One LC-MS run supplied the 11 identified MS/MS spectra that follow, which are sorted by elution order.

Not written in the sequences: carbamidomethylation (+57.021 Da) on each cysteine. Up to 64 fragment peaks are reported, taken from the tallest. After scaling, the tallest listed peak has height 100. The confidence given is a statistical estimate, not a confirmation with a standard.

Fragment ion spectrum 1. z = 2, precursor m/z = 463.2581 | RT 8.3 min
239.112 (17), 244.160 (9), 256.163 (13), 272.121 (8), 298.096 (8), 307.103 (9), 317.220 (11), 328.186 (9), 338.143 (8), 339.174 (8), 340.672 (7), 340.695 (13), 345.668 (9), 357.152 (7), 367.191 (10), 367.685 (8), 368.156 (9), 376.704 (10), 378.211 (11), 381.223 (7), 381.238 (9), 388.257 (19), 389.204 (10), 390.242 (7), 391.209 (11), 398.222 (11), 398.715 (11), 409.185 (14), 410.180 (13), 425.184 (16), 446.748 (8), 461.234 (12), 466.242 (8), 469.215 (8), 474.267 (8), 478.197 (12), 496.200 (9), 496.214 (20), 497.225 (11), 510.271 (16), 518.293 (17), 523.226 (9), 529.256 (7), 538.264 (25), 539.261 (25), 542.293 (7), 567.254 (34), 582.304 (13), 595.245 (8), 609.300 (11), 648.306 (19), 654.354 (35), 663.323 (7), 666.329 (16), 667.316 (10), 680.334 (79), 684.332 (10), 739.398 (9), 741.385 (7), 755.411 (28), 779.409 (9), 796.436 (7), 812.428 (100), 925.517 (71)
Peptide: IGTHEAAVK
How sure: confident
Calculated monoisotopic mass: 924.5029 Da; Precursor error: -1.3 ppm; Matched intensity: 46%; Residues the ladder does not order: H4-E5
Peaks accounted for:
| m/z | ion |
|---|---|
| 812.428 | y8 |
| 680.334 | b7 |
| 925.517 | prec |
| 654.354 | y6 |
| 755.411 | y7 |
| 538.264 | b5 |
| 388.257 | y4 |
| 510.271 | a5 |
| 409.185 | int HEAA |
| 391.209 | b4-18 |
| 378.211 | y7^2 |
| 317.220 | y3 |
| 609.300 | b6 |
| 779.409 | b8 |
| 368.156 | int THE |
| 340.672 | b7^2 |

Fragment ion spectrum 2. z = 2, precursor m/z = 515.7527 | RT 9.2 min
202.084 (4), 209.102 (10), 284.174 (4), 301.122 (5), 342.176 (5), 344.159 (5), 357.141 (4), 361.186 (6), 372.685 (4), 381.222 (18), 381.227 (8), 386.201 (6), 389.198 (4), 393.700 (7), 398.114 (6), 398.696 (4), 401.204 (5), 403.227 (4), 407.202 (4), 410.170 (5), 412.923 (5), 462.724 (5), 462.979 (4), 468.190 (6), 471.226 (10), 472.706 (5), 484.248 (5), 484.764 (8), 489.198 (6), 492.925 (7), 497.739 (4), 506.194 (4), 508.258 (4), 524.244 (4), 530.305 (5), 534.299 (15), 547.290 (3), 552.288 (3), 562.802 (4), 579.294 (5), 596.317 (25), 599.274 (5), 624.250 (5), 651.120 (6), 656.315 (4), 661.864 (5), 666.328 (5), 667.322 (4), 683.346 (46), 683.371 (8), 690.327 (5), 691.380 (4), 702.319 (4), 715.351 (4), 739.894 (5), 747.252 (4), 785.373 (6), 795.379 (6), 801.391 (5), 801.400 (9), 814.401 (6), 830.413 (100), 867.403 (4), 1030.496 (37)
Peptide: AEFSNTPHK
How sure: confident
Calculated monoisotopic mass: 1029.4880 Da; Precursor error: +2.8 ppm; Matched intensity: 49%; Residues the ladder does not order: A1-E2, N5-T6, H8-K9
Peaks accounted for:
| m/z | ion |
|---|---|
| 830.413 | y7 |
| 683.346 | y6 |
| 1030.496 | prec |
| 596.317 | y5 |
| 381.222 | y3 |
| 471.226 | y8-18^2 |
| 342.176 | y6^2 |
| 666.328 | y6-17 |
| 579.294 | y5-17 |
| 284.174 | y2 |
| 202.084 | int SN |
| 407.202 | y7-17^2 |

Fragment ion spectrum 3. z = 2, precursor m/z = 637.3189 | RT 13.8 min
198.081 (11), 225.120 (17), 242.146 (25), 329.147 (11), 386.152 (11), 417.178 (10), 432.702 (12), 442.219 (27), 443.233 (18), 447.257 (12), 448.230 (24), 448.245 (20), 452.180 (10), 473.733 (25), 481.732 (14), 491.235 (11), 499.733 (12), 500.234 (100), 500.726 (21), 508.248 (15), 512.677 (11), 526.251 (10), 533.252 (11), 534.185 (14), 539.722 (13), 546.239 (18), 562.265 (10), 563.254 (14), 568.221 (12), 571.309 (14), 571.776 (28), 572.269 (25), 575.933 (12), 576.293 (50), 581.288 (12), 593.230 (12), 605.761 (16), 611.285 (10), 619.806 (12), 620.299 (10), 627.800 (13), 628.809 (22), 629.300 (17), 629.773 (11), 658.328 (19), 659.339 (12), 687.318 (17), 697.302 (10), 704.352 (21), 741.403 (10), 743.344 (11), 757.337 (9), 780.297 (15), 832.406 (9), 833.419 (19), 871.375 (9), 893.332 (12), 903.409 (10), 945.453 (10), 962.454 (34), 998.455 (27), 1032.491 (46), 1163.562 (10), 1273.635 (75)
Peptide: LQAEQQQCLR
How sure: confident
Calculated monoisotopic mass: 1272.6245 Da; Precursor error: -1.0 ppm; Matched intensity: 32%; Residues the ladder does not order: L1-Q2, A3-E4, C8-R10
Peaks accounted for:
| m/z | ion |
|---|---|
| 1273.635 | prec |
| 576.293 | y4 |
| 1032.491 | y8 |
| 571.776 | y9-18^2 |
| 242.146 | b2 |
| 572.269 | y9-17^2 |
| 448.230 | y3 |
| 628.809 | prec-17^2 |
| 704.352 | y5 |
| 225.120 | b2-17 |
| 687.318 | y5-17 |
| 329.147 | int QAE |
| 832.406 | y6 |

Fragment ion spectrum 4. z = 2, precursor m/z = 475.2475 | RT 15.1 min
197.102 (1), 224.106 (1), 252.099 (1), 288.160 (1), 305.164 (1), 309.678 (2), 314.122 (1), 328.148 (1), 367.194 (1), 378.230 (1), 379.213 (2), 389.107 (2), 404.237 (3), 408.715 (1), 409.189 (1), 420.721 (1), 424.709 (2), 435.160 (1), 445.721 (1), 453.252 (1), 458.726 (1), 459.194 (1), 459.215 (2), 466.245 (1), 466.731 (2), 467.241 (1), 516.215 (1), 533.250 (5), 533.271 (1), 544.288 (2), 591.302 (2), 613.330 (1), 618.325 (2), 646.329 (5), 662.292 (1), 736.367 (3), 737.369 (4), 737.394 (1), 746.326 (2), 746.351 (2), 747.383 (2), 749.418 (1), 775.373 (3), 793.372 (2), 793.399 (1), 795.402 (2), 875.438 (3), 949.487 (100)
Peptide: GRFDGIER
How sure: probable
Calculated monoisotopic mass: 948.4777 Da; Precursor error: +2.9 ppm; Matched intensity: 70%; Residues the ladder does not order: G1-R2, F3-G5
Peaks accounted for:
| m/z | ion |
|---|---|
| 949.487 | prec |
| 646.329 | b6 |
| 533.250 | b5 |
| 875.438 | y7-17 |
| 736.367 | y6 |
| 775.373 | b7 |
| 747.383 | a7 |
| 466.731 | prec-17^2 |
| 466.245 | prec-18^2 |
| 197.102 | b2-17 |
| 459.194 | b4-17 |
| 516.215 | b5-17 |

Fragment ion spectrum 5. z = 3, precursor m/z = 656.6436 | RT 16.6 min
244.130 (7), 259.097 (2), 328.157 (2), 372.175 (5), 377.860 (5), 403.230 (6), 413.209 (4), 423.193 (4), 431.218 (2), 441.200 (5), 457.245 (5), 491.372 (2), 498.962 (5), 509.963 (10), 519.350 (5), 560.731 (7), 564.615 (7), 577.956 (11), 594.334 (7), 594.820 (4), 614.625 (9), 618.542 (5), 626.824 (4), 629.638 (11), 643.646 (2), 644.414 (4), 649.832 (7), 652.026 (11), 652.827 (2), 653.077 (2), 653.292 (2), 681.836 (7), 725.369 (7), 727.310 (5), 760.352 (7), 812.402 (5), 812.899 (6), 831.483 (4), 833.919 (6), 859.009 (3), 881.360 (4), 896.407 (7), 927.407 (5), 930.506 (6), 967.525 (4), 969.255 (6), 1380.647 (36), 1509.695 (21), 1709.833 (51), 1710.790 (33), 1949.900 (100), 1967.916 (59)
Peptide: EESIEEM(+15.99)HHADKLIDR
How sure: probable
Calculated monoisotopic mass: 1966.9055 Da; Precursor error: +1.8 ppm; Matched intensity: 38%; Residues the ladder does not order: S3-I4, E6-H8, H9-D11, K12-L13, I14-R16
Peaks accounted for:
| m/z | ion |
|---|---|
| 1967.916 | prec |
| 1709.833 | y14 |
| 1380.647 | y11 |
| 1509.695 | y12 |
| 681.836 | y11-18^2 |
| 560.731 | b9-18^2 |
| 403.230 | y3 |
| 372.175 | int IEE |
| 441.200 | b4-18 |
| 967.525 | y8 |
| 644.414 | y5 |
| 259.097 | b2 |

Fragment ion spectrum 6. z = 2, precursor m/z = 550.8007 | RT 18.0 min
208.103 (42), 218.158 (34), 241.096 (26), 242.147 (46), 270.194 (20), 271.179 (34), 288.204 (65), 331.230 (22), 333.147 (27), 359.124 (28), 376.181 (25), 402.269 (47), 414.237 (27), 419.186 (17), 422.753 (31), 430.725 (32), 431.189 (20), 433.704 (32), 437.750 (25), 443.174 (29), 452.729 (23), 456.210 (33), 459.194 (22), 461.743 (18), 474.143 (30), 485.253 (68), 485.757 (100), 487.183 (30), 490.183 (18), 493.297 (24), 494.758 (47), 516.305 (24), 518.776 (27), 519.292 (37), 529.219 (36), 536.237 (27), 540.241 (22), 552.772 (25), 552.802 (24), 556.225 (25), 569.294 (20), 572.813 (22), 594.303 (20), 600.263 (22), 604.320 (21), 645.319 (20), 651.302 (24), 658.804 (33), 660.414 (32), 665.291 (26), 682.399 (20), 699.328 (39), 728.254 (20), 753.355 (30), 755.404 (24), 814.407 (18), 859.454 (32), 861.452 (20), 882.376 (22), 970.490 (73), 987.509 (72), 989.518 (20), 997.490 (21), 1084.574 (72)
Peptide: IQDENVAIAK
How sure: confident
Calculated monoisotopic mass: 1099.5873 Da; Precursor error: -0.4 ppm; Matched intensity: 22%; Residues the ladder does not order: D3-N5, I8-K10
Peaks accounted for:
| m/z | ion |
|---|---|
| 970.490 | y9-17 |
| 987.509 | y9 |
| 485.253 | y9-18^2 |
| 402.269 | y4 |
| 242.147 | b2 |
| 699.328 | b6 |
| 859.454 | y8 |
| 753.355 | b7-17 |
| 331.230 | y3 |
| 600.263 | b5 |

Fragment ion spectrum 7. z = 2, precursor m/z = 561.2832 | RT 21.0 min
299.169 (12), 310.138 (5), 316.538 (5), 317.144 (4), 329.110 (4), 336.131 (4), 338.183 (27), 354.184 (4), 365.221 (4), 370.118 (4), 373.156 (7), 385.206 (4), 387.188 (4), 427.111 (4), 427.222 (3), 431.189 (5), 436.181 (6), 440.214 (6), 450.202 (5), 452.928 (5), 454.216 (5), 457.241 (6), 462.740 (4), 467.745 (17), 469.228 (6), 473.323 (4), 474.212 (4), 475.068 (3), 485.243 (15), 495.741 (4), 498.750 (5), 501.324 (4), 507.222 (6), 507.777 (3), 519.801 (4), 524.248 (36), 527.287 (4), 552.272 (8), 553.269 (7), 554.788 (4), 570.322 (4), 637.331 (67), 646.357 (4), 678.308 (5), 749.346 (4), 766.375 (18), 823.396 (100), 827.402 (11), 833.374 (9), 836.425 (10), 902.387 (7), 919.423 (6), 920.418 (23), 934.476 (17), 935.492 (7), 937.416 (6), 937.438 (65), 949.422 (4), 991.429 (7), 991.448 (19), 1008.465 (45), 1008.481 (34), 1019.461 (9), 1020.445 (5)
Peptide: IANGELADYR
How sure: confident
Calculated monoisotopic mass: 1120.5513 Da; Precursor error: +0.5 ppm; Matched intensity: 57%; Residues the ladder does not order: A7-D8, Y9-R10
Peaks accounted for:
| m/z | ion |
|---|---|
| 823.396 | y7 |
| 637.331 | y5 |
| 937.438 | y8 |
| 524.248 | y4 |
| 1008.481 | y9 |
| 338.183 | y2 |
| 920.418 | y8-17 |
| 991.448 | y9-17 |
| 766.375 | y6 |
| 299.169 | b3 |
| 436.181 | y3-17 |
| 507.222 | y4-17 |
| 919.423 | y8-18 |
| 469.228 | y8^2 |
| 749.346 | y6-17 |
| 495.741 | y9-18^2 |

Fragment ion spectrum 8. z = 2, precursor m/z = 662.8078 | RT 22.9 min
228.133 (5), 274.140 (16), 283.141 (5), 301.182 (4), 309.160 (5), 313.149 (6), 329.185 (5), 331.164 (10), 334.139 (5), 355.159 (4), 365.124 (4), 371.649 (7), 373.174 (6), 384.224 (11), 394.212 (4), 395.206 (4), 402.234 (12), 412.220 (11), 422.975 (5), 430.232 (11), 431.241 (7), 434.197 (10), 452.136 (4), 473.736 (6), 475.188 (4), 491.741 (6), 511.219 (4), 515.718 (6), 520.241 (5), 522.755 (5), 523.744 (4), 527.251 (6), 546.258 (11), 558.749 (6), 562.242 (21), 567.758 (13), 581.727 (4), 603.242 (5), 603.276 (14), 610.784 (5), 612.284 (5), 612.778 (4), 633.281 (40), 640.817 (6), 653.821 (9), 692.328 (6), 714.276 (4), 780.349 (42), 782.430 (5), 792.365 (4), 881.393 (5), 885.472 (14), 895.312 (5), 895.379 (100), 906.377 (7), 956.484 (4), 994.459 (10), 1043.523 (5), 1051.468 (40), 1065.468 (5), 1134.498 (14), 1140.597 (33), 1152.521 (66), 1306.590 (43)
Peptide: TATGVDFAEEER
How sure: confident
Calculated monoisotopic mass: 1323.5943 Da; Precursor error: +5.1 ppm; Matched intensity: 60%; Residues the ladder does not order: E9-R12
Peaks accounted for:
| m/z | ion |
|---|---|
| 895.379 | y7 |
| 1152.521 | y10 |
| 780.349 | y6 |
| 1051.468 | y9 |
| 633.281 | y5 |
| 562.242 | y4 |
| 274.140 | b3 |
| 603.276 | y11-18^2 |
| 1134.498 | y10-18 |
| 567.758 | y10-18^2 |
| 402.234 | a5 |
| 412.220 | b5-18 |
| 430.232 | b5 |
| 994.459 | y8 |
| 331.164 | b4 |
| 527.251 | b6-18 |
| 692.328 | b7 |
| 313.149 | b4-18 |
| 373.174 | int TGVD |
| 612.284 | y11^2 |
| 334.139 | int DFA |
| 329.185 | int ATGV |

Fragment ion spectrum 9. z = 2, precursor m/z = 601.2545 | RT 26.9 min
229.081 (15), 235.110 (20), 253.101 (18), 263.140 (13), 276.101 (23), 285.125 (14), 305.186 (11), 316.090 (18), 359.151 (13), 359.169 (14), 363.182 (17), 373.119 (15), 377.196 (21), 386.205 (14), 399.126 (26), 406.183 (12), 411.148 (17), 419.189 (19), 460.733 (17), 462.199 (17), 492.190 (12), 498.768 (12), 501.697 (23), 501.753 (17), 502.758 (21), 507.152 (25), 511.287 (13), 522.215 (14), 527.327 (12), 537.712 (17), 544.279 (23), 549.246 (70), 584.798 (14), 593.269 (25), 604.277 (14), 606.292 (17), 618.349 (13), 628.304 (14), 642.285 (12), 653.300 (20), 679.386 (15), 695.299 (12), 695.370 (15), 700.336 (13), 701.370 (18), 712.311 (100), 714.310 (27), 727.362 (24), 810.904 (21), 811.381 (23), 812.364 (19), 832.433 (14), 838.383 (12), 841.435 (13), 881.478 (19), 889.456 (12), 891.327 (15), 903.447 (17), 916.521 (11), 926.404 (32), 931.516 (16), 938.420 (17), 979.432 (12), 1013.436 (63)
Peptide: GMSDVYADMGR
How sure: confident
Calculated monoisotopic mass: 1200.4903 Da; Precursor error: +3.4 ppm; Matched intensity: 27%; Residues the ladder does not order: G1-M2, A7-D8, M9-R11
Peaks accounted for:
| m/z | ion |
|---|---|
| 712.311 | y6 |
| 549.246 | y5 |
| 1013.436 | y9 |
| 926.404 | y8 |
| 811.381 | y7 |
| 276.101 | b3 |
| 363.182 | y3 |
| 373.119 | b4-18 |

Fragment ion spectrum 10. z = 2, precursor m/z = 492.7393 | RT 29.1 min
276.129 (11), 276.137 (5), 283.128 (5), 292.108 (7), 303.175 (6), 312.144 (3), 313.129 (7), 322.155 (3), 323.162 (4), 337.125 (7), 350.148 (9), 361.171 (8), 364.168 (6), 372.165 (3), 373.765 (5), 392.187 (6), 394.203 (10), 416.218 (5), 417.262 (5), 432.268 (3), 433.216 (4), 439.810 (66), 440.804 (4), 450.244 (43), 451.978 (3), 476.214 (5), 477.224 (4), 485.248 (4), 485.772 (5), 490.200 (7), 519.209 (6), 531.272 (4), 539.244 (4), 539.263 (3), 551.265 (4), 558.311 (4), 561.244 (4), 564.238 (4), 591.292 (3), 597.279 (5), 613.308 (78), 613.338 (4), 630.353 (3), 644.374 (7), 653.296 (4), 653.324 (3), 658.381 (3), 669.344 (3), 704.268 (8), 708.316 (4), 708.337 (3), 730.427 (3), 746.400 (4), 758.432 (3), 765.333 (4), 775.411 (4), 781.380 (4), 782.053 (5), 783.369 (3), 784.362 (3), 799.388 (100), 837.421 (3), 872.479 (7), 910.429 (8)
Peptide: GQWYFQR
How sure: confident
Calculated monoisotopic mass: 983.4613 Da; Precursor error: +2.7 ppm; Matched intensity: 43%; Residues the ladder does not order: G1-Q2, Q6-R7
Peaks accounted for:
| m/z | ion |
|---|---|
| 799.388 | y5 |
| 613.308 | y4 |
| 450.244 | y3 |
| 350.148 | int WY |
| 303.175 | y2 |
| 433.216 | y3-17 |
| 322.155 | int WY-28 |
| 372.165 | b3 |

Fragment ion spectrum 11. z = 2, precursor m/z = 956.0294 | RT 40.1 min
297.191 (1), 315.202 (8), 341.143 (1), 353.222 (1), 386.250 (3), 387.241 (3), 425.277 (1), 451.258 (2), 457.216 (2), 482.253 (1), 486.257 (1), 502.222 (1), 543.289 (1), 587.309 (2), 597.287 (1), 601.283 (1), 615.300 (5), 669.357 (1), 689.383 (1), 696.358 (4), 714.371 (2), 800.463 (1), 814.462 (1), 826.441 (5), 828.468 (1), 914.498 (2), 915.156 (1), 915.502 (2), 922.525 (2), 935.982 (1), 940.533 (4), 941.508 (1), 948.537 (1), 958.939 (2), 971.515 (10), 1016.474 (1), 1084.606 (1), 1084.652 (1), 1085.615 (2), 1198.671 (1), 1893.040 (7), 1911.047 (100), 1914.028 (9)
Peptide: EKDELVILGEASQLAPAK
How sure: probable
Calculated monoisotopic mass: 1910.0361 Da; Precursor error: +4.3 ppm; Matched intensity: 74%; Residues the ladder does not order: E1-E4, E10-A15, P16-K18
Peaks accounted for:
| m/z | ion |
|---|---|
| 1911.047 | prec |
| 971.515 | y10 |
| 315.202 | y3 |
| 615.300 | b5 |
| 940.533 | b8 |
| 696.358 | b6-18 |
| 922.525 | b8-18 |
| 915.502 | y9+i |
| 914.498 | y9 |
| 587.309 | a5 |
| 1085.615 | y11+i |
| 714.371 | b6 |
| 502.222 | b4 |
| 1084.606 | y11 |
| 297.191 | y3-18 |
| 597.287 | b5-18 |
| 353.222 | int LAPA |
| 486.257 | y10^2 |

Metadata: This sample is of Brucella abortus origin. Sample details: material: cell lysate; extract: Strep-tag affinity pull-down of MpcA (MagStrep XT beads). Enzyme used for proteolysis: trypsin. Instrument for these spectra: timsTOF Pro.